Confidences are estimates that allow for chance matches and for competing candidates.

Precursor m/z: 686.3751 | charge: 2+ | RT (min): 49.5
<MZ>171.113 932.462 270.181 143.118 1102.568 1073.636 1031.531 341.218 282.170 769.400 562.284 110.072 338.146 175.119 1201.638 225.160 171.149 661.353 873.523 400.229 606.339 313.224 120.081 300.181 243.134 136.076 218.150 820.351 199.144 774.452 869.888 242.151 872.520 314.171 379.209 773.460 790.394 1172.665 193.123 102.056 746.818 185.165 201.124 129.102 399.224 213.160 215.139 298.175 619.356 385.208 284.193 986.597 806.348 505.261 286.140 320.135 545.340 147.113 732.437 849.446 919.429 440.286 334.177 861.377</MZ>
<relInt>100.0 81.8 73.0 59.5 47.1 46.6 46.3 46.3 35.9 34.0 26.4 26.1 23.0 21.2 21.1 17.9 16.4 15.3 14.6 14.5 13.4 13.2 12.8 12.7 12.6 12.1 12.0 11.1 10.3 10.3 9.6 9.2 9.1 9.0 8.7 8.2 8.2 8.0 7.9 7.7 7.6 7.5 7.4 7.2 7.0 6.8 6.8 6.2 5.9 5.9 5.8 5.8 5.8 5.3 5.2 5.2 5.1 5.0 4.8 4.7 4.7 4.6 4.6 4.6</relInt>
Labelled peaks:
120.08: Imm-F
136.08: Imm-Y
143.12: a2
171.11: b2
171.15: internal-VV-CO
175.12: y1
199.14: internal-VV
270.18: b3
313.22: a4
334.18: internal-AVY
341.22: b4
379.21: y3
385.21: y6(2+)
440.29: b5
606.34: y5
769.40: y6
932.46: y7
1031.53: y8
1102.57: y9
1201.64: y10
Sequences that fit:
- AVVAVYYNIGFR | very high, 99%
Error: +0.7 ppm
Matched intensity: 57%
Bonds covered: 8 of 11
Protein: Peptidase, M16 (Pitrilysin) family (MXAN_1623, Q1DBU8)
Position in protein: 71-82
Neutral mass: 1370.736 Da
Residues the ladder does not order: A1-V2, N8-I9, G10-F11

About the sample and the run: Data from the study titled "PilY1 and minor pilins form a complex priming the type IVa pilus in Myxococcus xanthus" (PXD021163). The sample was prepared from Myxococcus xanthus DK 1622. Conditions of this sample: strain: DK1622 derivative. Peptides were produced with trypsin as the protease. Instrument of acquisition: Q Exactive.